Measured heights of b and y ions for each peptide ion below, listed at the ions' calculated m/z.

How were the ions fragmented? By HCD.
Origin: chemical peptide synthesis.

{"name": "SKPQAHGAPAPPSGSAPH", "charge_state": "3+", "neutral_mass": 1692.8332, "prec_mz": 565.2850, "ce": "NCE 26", "peaks": {"156.077": [30, "y1"], "216.134": [100, "b2"], "253.130": [80, "y2"], "326.656": [40, "y7++"], "353.685": [10, "b7++"], "375.182": [1000, "y8++"], "389.204": [100, "b8++"], "437.730": [50, "b9++"], "459.227": [110, "y10++"], "468.220": [20, "y5"], "473.249": [260, "b10++"], "521.775": [120, "b11++"], "555.252": [30, "y6"], "613.817": [10, "b13++"], "649.342": [20, "b6"], "652.305": [210, "y7"], "721.363": [10, "b16++"], "739.860": [310, "y16++"], "749.358": [190, "y8"], "777.400": [120, "b8"], "820.395": [20, "y9"], "917.448": [50, "y10"], "945.490": [240, "b10"]}}

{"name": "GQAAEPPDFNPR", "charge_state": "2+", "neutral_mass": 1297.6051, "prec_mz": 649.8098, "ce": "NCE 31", "peaks": {"175.119": [10, "y1"], "186.087": [220, "b2"], "257.124": [200, "b3"], "272.172": [40, "y2"], "328.162": [60, "b4"], "373.185": [40, "y6++"], "386.215": [10, "y3"], "421.711": [330, "y7++"], "457.204": [50, "b5"], "533.283": [130, "y4"], "648.310": [30, "y5"], "745.363": [100, "y6"], "842.416": [1000, "y7"], "971.458": [120, "y8"], "1042.495": [120, "y9"], "1113.532": [110, "y10"]}}

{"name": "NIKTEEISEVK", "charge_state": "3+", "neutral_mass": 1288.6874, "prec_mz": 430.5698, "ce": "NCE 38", "peaks": {"147.113": [1000, "y1"], "228.134": [70, "b2"], "246.181": [770, "y2"], "356.229": [30, "b3"], "375.224": [80, "y3"], "457.277": [50, "b4"], "462.256": [600, "y4"], "531.787": [20, "y9++"], "575.340": [160, "y5"], "586.320": [30, "b5"], "704.383": [100, "y6"], "715.362": [40, "b6"], "833.425": [110, "y7"], "934.473": [160, "y8"]}}

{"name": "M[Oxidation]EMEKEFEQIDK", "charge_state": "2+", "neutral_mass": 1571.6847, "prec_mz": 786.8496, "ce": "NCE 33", "peaks": {"147.113": [510, "y1"], "262.140": [1000, "y2"], "277.085": [670, "b2"], "375.224": [340, "y3"], "408.126": [460, "b3"], "503.282": [240, "y4"], "518.769": [70, "y8++"], "535.712": [50, "b8++"], "537.168": [170, "b4"], "599.741": [90, "b9++"], "632.325": [160, "y5"], "648.811": [220, "y10++"], "665.263": [50, "b5"], "713.332": [120, "y11++"], "779.393": [350, "y6"], "794.306": [160, "b6"], "908.436": [430, "y7"], "941.374": [80, "b7"], "1036.531": [430, "y8"], "1070.417": [120, "b8"], "1165.573": [310, "y9"], "1198.475": [110, "b9"], "1296.614": [270, "y10"], "1311.560": [50, "b10"], "1425.657": [40, "y11"], "1426.587": [60, "b11"]}}

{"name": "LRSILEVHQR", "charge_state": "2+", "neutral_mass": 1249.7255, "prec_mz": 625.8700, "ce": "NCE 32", "peaks": {"175.119": [1000, "y1"], "270.192": [150, "b2"], "303.178": [120, "y2"], "357.224": [120, "b3"], "440.236": [140, "y3"], "538.814": [130, "b9++"], "539.305": [470, "y4"], "569.328": [110, "y9++"], "668.347": [180, "y5"], "712.435": [350, "b6"], "781.432": [210, "y6"], "811.504": [170, "b7"], "894.516": [110, "y7"], "948.562": [140, "b8"], "981.548": [580, "y8"], "1076.621": [210, "b9"]}}

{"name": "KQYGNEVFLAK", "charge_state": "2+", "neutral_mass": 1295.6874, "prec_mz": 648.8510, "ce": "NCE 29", "peaks": {"147.113": [220, "y1"], "218.150": [370, "y2"], "257.161": [110, "b2"], "331.234": [180, "y3"], "360.669": [20, "b6++"], "410.203": [40, "b7++"], "420.224": [70, "b3"], "478.302": [260, "y4"], "483.738": [40, "b8++"], "540.280": [10, "b9++"], "575.798": [220, "b10++"], "577.371": [90, "y5"], "584.803": [30, "y10++"], "591.289": [20, "b5"], "706.413": [60, "y6"], "720.331": [120, "b6"], "819.400": [220, "b7"], "877.478": [330, "y8"], "966.468": [320, "b8"], "1040.541": [1000, "y9"], "1079.552": [200, "b9"], "1150.589": [190, "b10"], "1168.600": [370, "y10"]}}

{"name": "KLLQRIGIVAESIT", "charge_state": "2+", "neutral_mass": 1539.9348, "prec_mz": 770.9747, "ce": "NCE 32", "peaks": {"120.066": [37, "y1"], "233.150": [159, "y2"], "242.186": [85, "b2"], "355.270": [37, "b3"], "461.813": [183, "b8++"], "483.329": [37, "b4"], "511.348": [293, "b9++"], "546.866": [305, "b10++"], "611.388": [573, "b11++"], "639.430": [98, "b5"], "654.904": [1000, "b12++"], "711.446": [183, "b13++"], "752.514": [98, "b6"], "809.536": [61, "b7"], "922.620": [268, "b8"], "1021.688": [342, "b9"], "1058.620": [73, "y10"], "1092.725": [171, "b10"], "1186.679": [110, "y11"], "1221.768": [171, "b11"], "1299.763": [171, "y12"], "1308.800": [232, "b12"]}}

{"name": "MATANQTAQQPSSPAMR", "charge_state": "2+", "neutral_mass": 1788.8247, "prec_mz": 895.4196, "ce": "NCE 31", "peaks": {"175.119": [40, "y1"], "203.085": [50, "b2"], "304.133": [50, "b3"], "474.249": [250, "y4"], "489.213": [40, "b5"], "561.281": [50, "y5"], "617.271": [30, "b6"], "648.313": [30, "y6"], "745.366": [1000, "y7"], "873.425": [260, "y8"], "1001.483": [250, "y9"], "1045.473": [40, "b10"], "1072.520": [300, "y10"], "1173.568": [320, "y11"], "1301.627": [100, "y12"], "1415.670": [130, "y13"], "1486.707": [30, "y14"]}}

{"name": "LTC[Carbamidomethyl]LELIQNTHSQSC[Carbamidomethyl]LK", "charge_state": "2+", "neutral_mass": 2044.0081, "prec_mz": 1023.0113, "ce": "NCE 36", "peaks": {"215.139": [167, "b2"], "260.197": [107, "y2"], "375.170": [810, "b3"], "420.228": [119, "y3"], "488.254": [333, "b4"], "507.260": [333, "y4"], "617.296": [690, "b5"], "635.318": [143, "y5"], "722.350": [1000, "y6"], "730.380": [250, "b6"], "859.409": [536, "y7"], "960.457": [369, "y8"], "1074.500": [476, "y9"], "1202.558": [381, "y10"], "1315.642": [417, "y11"], "1428.726": [131, "y12"]}}

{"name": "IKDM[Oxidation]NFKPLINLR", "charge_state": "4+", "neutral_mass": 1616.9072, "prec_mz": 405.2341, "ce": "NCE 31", "peaks": {"175.119": [290, "y1"], "242.186": [50, "b2"], "288.203": [250, "y2"], "357.213": [30, "b3"], "363.237": [90, "y6++"], "402.246": [1000, "y3"], "427.285": [20, "y7++"], "495.758": [80, "b8++"], "502.282": [40, "y12+++"], "504.249": [30, "b4"], "515.330": [220, "y4"], "552.299": [140, "b9++"], "557.840": [20, "y9++"], "618.292": [30, "b5"], "628.414": [90, "y5"], "688.871": [10, "y11++"], "725.467": [320, "y6"], "765.360": [70, "b6"], "893.455": [80, "b7"], "990.508": [30, "b8"]}}